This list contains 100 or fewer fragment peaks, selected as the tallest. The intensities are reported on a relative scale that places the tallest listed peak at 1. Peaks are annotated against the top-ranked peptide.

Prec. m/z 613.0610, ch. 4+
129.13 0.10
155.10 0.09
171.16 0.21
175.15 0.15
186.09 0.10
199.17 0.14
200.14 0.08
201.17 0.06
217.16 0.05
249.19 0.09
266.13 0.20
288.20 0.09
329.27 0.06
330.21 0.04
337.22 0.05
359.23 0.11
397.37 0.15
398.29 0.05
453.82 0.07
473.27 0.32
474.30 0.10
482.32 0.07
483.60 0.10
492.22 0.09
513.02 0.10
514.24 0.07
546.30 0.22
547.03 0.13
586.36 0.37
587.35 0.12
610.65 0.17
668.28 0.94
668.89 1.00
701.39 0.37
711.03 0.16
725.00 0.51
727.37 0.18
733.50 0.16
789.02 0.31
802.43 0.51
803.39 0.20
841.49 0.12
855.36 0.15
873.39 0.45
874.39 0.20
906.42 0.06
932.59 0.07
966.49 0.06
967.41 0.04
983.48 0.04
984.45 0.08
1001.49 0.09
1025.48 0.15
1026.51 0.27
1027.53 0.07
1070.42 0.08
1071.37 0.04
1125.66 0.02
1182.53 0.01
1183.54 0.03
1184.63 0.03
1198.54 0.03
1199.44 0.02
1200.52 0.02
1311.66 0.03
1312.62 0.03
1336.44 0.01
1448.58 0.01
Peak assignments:
175.15 → y1+
288.20 → y2+
359.23 → y3+
473.27 → y4+
586.36 → y5+
701.39 → y6+
802.43 → y7+
873.39 → y8+
1001.49 → y9+
266.13 → b2+
337.22 → b3+
397.37 → b7++
906.42 → b8+
453.82 → b8++
546.30 → b10++
610.65 → b11++
668.28 → b12++
1448.58 → b13+
725.00 → b13++
483.60 → b13+++
789.02 → b14++
932.59 → b17++
983.48 → y9-H2O+
984.45 → y9-NH3+
966.49 → y18-H2O++
249.19 → b2-NH3+
474.30 → y4+ M+1
587.35 → y5+ M+1
803.39 → y7+ M+1
874.39 → y8+ M+1
Proposed sequence: HQAYGVHLGQEDLQATDLNAIR
P(correct): 99%
Alternative assignments: n/a
Chemical formula: C105H165N33O35
Theoretical neutral mass: 2448.2146 Da
Error: +0.1 ppm
Explained intensity: 60%
Bond coverage: 16 of 21
Measured neutral mass: 2448.215 Da
Residues whose order the peaks leave open: H1-Q2, Y4-H7, G9-Q10

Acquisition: The sample was digested using trypsin. The spectra come from Orbitrap Fusion, and fragmentation was by HCD. The fragment scans are low resolution (about ±0.5 m/z).